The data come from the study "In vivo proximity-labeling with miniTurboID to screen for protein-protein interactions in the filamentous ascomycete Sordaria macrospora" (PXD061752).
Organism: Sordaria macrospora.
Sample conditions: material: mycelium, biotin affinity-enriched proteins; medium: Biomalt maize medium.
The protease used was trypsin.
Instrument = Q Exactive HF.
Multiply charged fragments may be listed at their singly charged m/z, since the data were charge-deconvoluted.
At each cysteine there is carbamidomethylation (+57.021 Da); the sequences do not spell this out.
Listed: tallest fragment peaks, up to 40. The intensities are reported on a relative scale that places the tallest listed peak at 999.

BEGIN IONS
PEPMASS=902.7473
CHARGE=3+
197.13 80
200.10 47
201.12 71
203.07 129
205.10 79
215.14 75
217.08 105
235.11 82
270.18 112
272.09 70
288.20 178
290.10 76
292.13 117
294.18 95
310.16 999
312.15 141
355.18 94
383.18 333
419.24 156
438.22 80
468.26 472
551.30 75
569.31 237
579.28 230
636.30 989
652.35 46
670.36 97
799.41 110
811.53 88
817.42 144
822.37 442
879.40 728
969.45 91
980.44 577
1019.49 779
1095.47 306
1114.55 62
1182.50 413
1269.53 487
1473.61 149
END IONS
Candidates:
  IK(+226.08)TTFSDLTGFSSDTGWGCMIR, fairly high, 90%
Modified residues: biotinylation on K2 | Formula: C118H180N30O37S3 | Theoretical neutral mass: 2705.2288 Da | Cleavages seen: 16 of 21 | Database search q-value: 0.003 | Precursor neutral mass: 2705.220 Da | Order taken from the database: I1-K2, S6-D7, L8-T9, G10-F11, I21-R22
Fragment matches: 197.13 int LT-H2O, 203.07 int SD, 205.10 int GF, 215.14 int LT, 217.08 int DT, 235.11 int FS, 272.09 int SSD-H2O, 288.20 y2, 290.10 int SSD, 292.13 int GFS, 419.24 y3, 468.26 b2, 551.30 b3-H2O, 569.31 b3, 579.28 y4, 636.30 y5, 652.35 b4-H2O, 670.36 b4, 799.41 b5-H2O, 817.42 b5, 822.37 y6, 879.40 y7, 980.44 y8, 1019.49 b7, 1095.47 y9, 1114.55 b8-H2O, 1182.50 y10, 1269.53 y11, 1473.61 y13